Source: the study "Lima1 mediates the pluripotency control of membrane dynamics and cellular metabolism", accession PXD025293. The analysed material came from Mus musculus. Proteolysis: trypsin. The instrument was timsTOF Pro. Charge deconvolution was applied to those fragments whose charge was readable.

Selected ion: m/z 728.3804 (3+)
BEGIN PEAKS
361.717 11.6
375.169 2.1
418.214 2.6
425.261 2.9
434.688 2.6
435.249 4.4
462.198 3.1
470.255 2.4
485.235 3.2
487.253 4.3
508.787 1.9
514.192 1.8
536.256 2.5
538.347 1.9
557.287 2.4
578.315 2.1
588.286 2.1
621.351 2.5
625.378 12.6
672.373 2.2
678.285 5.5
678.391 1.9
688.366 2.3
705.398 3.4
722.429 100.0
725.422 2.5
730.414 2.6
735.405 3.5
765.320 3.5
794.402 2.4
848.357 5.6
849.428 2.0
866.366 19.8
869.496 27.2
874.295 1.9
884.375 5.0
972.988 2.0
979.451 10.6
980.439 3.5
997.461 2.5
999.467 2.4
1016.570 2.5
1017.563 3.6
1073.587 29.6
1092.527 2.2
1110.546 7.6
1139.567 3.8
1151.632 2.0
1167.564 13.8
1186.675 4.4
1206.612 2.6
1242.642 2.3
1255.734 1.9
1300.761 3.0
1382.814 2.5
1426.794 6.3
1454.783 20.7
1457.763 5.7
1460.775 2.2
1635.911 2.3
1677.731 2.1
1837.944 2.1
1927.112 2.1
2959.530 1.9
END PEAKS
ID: NPYSSFSTLLGFFPSIIHR, probability 95%
Precursor error: -0.8 ppm
Intensity explained: 70%
Bond coverage: 11 of 18
Cleavage: one end was not made by the enzyme
Identified fragments: 361.717 (y6++), 375.169 (b3), 425.261 (y3), 435.249 (y7++), 462.198 (b4), 508.787 (y8++), 538.347 (y4), 625.378 (y5), 678.285 (b6-H2O), 705.398 (y6-NH3), 722.429 (y6), 765.320 (b7-H2O), 866.366 (b8-H2O), 869.496 (y7), 884.375 (b8), 979.451 (b9-H2O), 980.439 (b9-NH3), 997.461 (b9), 1016.570 (y8), 1073.587 (y9), 1092.527 (b10-H2O), 1110.546 (b10), 1139.567 (a11), 1167.564 (b11), 1186.675 (y10)